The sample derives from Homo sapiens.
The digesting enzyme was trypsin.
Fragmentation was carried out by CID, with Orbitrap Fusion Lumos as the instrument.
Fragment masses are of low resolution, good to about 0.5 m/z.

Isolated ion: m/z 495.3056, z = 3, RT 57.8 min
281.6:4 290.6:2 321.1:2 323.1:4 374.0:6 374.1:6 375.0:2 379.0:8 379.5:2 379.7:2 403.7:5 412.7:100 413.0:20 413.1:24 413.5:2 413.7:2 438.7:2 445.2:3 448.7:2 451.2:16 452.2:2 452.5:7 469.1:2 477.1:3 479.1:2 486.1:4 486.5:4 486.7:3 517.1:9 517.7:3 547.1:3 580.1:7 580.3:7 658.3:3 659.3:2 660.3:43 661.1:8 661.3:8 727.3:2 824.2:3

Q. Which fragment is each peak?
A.
y1 +K[+304.2071]: 451.2
y2 +E: 580.3
y3 +F: 727.3
y4^2 +P: 412.7
y5^2 +L: 469.1
b3 +[+304.2071]-EIL: 660.3
b4^2 +P: 379.0
y1 M+1: 452.2

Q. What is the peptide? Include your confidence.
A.
1. [+304.2071]-EILPFEK[+304.2071] (confidence 95%)

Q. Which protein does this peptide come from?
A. SAFB-like transcription modulator (SLTM, Q9NWH9), residues 603 to 609.

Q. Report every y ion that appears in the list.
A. y1, y2, y3, y4 and y5.

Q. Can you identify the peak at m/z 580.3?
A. For m/z 580.3, the assignment is y2: the last 2 residues (EK), charge 1+.